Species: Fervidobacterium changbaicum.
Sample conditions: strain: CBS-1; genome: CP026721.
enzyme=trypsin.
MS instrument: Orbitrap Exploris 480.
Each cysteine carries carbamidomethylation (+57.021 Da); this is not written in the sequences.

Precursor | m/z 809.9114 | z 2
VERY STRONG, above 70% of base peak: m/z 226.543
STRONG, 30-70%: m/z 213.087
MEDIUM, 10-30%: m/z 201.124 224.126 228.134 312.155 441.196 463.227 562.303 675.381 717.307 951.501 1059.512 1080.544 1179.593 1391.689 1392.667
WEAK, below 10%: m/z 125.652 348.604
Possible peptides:
1. INPDVEFEIVNMAK, confident
Precursor mass error: +0.6 ppm
Explained intensity: 49%
Bonds covered: 7 of 13
From protein: Sugar ABC transporter substrate-binding protein (CBS1_03595, A0ABX5QR18)
Residues: 51-64
Taxon: Fervidobacterium changbaicum
Fragment ions:
* 463.23 = y4+
* 562.30 = y5+
* 675.38 = y6+
* 951.50 = y8+
* 1080.54 = y9+
* 1179.59 = y10+
* 1391.69 = y12+
* 228.13 = b2+
* 201.12 = y2-NH3+
* 312.16 = int. PDV
* 441.20 = int. PDVE
* 717.31 = int. PDVEFE